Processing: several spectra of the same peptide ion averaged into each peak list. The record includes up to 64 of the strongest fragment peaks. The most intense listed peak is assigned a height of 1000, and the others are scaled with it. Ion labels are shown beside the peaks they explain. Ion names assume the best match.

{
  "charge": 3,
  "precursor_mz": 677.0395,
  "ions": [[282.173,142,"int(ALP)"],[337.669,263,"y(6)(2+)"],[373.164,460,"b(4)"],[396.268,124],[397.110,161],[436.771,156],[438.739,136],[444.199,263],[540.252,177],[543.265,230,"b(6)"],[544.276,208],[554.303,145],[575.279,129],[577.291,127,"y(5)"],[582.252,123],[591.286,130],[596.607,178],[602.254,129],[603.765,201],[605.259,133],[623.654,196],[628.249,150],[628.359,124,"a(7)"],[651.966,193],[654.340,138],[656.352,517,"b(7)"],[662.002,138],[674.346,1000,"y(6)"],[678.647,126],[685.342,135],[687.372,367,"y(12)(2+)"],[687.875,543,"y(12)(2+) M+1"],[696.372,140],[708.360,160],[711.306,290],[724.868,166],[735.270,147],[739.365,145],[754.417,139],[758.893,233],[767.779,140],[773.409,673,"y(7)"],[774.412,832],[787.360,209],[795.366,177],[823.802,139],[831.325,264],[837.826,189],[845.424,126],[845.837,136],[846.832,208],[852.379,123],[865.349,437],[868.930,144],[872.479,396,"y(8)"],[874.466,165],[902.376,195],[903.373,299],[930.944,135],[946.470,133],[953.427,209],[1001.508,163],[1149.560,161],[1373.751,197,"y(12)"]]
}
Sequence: AVDSVALPIYQVVPELGMK (prob. 0.90)
Molecular formula: C93H153N21O27S | Calculated monoisotopic mass: 2028.0965 Da | Cleavages seen: 7 of 18 | Order not shown by the fragments: A1-S4, V5-A6, P8-Q11, E15-K19

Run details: Source organism: Zea mays. The fragmentation method was CID.